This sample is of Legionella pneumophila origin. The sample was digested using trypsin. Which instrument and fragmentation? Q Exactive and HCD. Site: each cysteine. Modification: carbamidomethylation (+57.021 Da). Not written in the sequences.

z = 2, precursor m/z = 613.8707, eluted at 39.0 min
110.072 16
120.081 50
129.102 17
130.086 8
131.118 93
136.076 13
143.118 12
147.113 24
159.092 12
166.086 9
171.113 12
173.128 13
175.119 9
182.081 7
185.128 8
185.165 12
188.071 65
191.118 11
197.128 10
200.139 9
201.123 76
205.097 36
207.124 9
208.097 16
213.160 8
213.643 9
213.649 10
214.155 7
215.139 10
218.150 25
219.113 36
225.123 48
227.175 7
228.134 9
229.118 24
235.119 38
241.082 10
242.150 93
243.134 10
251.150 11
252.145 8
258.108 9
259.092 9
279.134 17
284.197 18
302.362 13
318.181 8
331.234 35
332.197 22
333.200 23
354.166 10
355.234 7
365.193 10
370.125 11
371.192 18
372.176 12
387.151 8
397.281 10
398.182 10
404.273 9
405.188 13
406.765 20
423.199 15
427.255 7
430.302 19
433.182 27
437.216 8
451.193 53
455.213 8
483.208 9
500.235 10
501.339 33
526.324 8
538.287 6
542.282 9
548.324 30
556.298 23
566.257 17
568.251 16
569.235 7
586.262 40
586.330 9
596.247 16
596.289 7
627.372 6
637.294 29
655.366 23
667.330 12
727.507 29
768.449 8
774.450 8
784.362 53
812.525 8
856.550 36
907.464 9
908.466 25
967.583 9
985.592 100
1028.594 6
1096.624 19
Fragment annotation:
129.102 y1-H2O
130.086 y1-NH3
147.113 y1
200.139 y2-H2O
201.123 y2-NH3
214.155 a2
218.150 y2
225.123 b2-NH3
242.150 b2
284.197 int. LAV
331.234 y3
354.166 b3-NH3
355.234 int. AVIA
371.192 b3
372.176 int. EEI
387.151 int. QEE
397.281 int. ILAV
427.255 int. EILA
430.302 y4
483.208 b4-NH3
500.235 b4
501.339 y5
548.324 y10-H2O++
596.289 b5-NH3
727.507 y7
856.550 y8
967.583 y9-H2O
985.592 y9
1096.624 y10-NH3
Suggested sequence: LQEEILAVIAK (0.99)
PTMs: none
Formula: C56H99N13O17
Calculated mass: 1225.7282 Da
Matched intensity: 37%
Bonds covered: 8 of 10
Order not fixed by the main ion series: L1-Q2